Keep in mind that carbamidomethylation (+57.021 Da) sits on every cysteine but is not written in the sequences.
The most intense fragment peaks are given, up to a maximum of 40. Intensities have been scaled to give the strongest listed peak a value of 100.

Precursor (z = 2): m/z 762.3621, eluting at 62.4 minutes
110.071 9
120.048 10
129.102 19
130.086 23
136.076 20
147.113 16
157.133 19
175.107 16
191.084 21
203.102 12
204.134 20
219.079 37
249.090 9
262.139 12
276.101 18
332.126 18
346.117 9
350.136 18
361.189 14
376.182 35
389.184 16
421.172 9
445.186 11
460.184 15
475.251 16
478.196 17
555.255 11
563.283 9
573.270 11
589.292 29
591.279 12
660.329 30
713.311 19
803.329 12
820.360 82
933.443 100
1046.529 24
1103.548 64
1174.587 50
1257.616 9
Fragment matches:
129.102,y1-18
130.086,y1-17
147.113,y1
175.107,a2
191.084,internal M[+15.9949]A-28
203.102,b2
219.079,internal M[+15.9949]A
249.090,internal TM[+15.9949]
262.139,y2
276.101,internal M[+15.9949]AG
332.126,b3-18
346.117,internal CAN
350.136,b3
376.182,y3
389.184,internal M[+15.9949]AGI
421.172,b4
445.186,internal CANV
460.184,b5-18
475.251,y4
478.196,b5
563.283,a6
573.270,b6-18
589.292,y5
591.279,b6
660.329,y6
803.329,y7-17
820.360,y7
933.443,y8
1046.529,y9
1103.548,y10
1174.587,y11
1257.616,y12-64
First choice: TTM[+15.9949]AGIICANVNDK
How sure: almost certain
Not ruled out: -
Calculated mass: 1522.7120 Da | Precursor error: -1.5 ppm | Observed mass: 1522.710 Da | Residues the ladder does not order: none

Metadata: Organism of origin: Aedes aegypti aegypti. The peptides result from digestion with trypsin. Instrument used: Q Exactive Plus.